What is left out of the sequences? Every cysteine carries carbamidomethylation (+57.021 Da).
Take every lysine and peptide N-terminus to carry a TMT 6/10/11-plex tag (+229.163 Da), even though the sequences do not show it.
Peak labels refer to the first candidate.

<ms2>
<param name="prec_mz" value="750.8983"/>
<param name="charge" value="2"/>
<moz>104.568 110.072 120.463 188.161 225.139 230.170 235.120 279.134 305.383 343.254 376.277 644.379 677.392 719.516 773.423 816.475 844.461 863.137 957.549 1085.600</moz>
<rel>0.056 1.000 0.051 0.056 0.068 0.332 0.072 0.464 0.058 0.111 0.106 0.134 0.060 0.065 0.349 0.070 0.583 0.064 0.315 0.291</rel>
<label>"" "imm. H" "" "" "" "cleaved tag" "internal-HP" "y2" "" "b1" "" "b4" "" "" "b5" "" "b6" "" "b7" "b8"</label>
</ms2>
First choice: ISVDEALQHPY
Confidence: very strong, 99%
Modifications: only the fixed ones
Elemental formula: C65[13C]4H106N15[15N]O21
Theoretical neutral mass: 1499.7823 Da
Precursor error: -0.2 ppm
Share of listed intensity explained: 85%
Bond coverage: 7 of 10
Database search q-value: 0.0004
Protein: Mitogen-activated protein kinase 8 (MAPK8, P45983)
Location: 310-320
Termini: one end was not made by the enzyme
Order taken from the database: S2-D4, P10-Y11

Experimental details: Sample origin: Homo sapiens. Recorded for this sample: material: lysate mix of HEK293, K-562, HepG2 cells and placenta; method: kinobeads pull-down, TMT labelled. Protease used: trypsin.